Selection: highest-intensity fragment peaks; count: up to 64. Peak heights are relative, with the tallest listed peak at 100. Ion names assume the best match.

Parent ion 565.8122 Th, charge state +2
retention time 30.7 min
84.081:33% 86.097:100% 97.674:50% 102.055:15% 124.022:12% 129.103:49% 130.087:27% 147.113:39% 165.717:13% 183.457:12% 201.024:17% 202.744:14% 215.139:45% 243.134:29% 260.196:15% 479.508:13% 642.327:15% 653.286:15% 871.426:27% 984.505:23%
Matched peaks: 84.081: immonium K-NH3, 86.097: immonium L/I, 102.055: immonium E, 129.103: y1-H2O, 130.087: y1-NH3, 147.113: y1, 215.139: a2, 243.134: b2, 260.196: y2, 642.327: b6, 871.426: b8, 984.505: b9
Putative peptide: LEAGRDTQLK
Certainty: 0.90
Lower-ranked matches: none close
Modifications: none
Molecular formula: C47H83N15O17
Precursor error: +0.6 ppm
Matched intensity: 74%
Cleavages seen: 4 of 9
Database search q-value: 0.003
Protein's organism: Leishmania tarentolae
Residues whose order the peaks leave open: L1-E2, A3-D6, T7-Q8

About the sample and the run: Species listed for the study: Leishmania tarentolae and Trypanosoma cruzi cruzi. For digestion, trypsin was used. MS/MS on Q Exactive, fragmentation by HCD.